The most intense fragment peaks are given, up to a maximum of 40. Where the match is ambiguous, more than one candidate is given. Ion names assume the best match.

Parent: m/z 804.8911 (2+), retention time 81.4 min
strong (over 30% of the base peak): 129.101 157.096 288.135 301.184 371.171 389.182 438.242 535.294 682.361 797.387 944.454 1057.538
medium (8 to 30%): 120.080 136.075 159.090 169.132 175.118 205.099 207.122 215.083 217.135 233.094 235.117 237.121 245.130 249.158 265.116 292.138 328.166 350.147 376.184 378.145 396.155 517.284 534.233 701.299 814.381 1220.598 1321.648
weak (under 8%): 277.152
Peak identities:
mz,ion
301.18,y3 +GPK
438.24,y4 +H
535.29,y5 +P
682.36,y6 +F
797.39,y7 +D
944.45,y8 +F
1057.54,y9 +L
1220.60,y10 +Y
1321.65,y11 +T
157.10,b1 +(+43.01)-I
288.14,b2 +M
389.18,b3 +T
371.17,b3-H2O
534.23,b4-H2O
129.10,a1
205.10,internal-MT-CO
207.12,internal-PH-CO
215.08,internal-MT-H2O
233.09,internal-MT
235.12,internal-PH
237.12,internal-TY-CO
249.16,internal-YL-CO
265.12,internal-TY
277.15,internal-YL
292.14,internal-PHG
376.18,internal-LFD
378.15,internal-MTY-H2O
396.16,internal-MTY
120.08,immonium F
136.08,immonium Y
Peptide matches:
* (+43.01)-IMTYLFDFPHGPK 90%
Modifications: carbamylation on the N-terminus; Molecular formula: C77H109N17O19S; Share of listed intensity explained: 89%; Bonds covered: 10 of 12; Source protein: Cytosolic purine 5'-nucleotidase (NT5C2, P49902); Species: Homo sapiens; Neutral mass: 1607.768 Da

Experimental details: Biological source: Homo sapiens. Conditions of this sample: clinical group: histologically normal; time: adult; material: monocytes; extract: basic reversed-phase peptide fractionation; method: basic reversed-phase fractionation, LTQ Orbitrap Elite; fraction: 06. Peptides were generated by digestion with trypsin. How were the ions fragmented? By HCD.